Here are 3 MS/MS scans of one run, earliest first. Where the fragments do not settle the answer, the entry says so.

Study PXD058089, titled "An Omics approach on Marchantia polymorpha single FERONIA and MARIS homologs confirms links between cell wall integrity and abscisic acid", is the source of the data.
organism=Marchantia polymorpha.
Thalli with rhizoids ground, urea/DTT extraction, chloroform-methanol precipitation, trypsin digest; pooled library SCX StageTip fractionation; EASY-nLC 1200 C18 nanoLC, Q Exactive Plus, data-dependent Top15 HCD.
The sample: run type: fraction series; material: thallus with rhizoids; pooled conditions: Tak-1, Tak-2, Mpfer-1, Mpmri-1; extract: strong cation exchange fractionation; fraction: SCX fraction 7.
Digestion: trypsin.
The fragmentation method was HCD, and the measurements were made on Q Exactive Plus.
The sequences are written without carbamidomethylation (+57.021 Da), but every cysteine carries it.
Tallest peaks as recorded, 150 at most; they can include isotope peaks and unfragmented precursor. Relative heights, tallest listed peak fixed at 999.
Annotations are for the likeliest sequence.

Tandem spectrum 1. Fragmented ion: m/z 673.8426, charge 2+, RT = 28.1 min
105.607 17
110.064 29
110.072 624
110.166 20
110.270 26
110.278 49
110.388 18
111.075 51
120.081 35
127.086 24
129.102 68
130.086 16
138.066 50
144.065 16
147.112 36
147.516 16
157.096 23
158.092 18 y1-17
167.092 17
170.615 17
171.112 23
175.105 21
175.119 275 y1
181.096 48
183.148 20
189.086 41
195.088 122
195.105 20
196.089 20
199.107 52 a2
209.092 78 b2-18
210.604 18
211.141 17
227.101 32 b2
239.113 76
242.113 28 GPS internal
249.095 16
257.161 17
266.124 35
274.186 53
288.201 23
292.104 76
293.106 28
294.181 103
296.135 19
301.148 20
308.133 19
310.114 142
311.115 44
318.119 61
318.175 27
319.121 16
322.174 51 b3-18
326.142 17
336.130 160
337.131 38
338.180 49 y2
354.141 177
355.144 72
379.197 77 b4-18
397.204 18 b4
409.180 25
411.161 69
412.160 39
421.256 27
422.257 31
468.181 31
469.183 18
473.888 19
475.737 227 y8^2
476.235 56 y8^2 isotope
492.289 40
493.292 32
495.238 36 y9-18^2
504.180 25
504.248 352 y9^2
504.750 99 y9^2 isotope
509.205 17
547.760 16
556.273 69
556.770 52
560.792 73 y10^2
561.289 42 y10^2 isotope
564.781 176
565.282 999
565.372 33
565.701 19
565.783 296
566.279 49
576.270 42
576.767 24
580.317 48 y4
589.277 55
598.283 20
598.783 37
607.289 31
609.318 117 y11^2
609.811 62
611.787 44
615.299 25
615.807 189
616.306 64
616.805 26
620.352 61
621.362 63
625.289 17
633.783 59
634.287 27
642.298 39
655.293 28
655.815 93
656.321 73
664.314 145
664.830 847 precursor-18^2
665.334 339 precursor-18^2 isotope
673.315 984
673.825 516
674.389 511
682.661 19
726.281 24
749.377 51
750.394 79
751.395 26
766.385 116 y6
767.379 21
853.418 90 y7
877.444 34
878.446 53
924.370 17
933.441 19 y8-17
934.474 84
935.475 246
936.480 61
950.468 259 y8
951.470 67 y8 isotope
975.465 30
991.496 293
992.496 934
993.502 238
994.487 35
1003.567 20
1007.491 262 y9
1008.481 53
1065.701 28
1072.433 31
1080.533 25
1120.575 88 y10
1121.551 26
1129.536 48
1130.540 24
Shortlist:
  EPLGPSGENKYR: fairly confident
Intensity explained: 27%
Bond coverage: 9 of 11
Probable co-eluting peptide: DTHGGQEQAFVR, 2+, precursor 672.82. Ions: y2 274.186, b3 354.141, b4 411.161, y3 421.256, b5 468.181, y5 620.352, y8 934.474, y9 991.496

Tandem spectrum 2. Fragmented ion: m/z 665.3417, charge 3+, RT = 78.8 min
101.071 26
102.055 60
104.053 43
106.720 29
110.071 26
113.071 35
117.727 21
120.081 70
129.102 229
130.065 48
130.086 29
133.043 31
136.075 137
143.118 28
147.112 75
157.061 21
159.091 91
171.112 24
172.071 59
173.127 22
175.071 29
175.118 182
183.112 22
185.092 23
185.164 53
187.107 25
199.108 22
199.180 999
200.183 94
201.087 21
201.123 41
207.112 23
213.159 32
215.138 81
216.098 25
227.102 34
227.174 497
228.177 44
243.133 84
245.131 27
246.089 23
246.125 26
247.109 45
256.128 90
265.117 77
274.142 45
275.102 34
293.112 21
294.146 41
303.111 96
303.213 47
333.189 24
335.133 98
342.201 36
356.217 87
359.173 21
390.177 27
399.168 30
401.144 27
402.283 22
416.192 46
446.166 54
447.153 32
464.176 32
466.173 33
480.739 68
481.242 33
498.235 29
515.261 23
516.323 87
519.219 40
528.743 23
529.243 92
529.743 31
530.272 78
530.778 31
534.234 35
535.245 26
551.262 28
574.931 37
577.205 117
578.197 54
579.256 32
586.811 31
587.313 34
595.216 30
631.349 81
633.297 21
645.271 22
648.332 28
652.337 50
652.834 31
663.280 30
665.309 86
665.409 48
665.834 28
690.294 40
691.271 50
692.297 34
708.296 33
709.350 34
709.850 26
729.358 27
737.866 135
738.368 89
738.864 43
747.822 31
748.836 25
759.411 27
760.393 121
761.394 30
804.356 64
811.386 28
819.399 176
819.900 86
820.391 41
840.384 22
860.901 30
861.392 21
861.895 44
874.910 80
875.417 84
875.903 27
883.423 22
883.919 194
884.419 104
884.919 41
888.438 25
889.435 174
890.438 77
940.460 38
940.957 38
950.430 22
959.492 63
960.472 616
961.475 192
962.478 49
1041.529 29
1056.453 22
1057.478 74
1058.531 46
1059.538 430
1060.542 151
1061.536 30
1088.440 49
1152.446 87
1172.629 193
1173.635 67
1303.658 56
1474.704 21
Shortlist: unidentified

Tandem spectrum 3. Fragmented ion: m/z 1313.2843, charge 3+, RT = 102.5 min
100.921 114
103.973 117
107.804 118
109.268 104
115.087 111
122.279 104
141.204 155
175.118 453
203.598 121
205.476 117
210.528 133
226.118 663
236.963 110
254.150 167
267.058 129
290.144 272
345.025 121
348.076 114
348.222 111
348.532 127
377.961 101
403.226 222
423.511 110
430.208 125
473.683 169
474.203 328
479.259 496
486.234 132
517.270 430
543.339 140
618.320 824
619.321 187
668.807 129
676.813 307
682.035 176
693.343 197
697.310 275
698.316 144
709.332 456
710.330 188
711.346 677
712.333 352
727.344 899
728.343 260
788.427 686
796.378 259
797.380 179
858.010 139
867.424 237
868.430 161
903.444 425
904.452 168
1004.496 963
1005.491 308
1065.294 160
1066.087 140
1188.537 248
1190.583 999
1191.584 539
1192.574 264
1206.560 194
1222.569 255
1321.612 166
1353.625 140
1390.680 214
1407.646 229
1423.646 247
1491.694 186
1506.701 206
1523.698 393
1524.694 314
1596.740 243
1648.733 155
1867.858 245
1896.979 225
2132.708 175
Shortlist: unassigned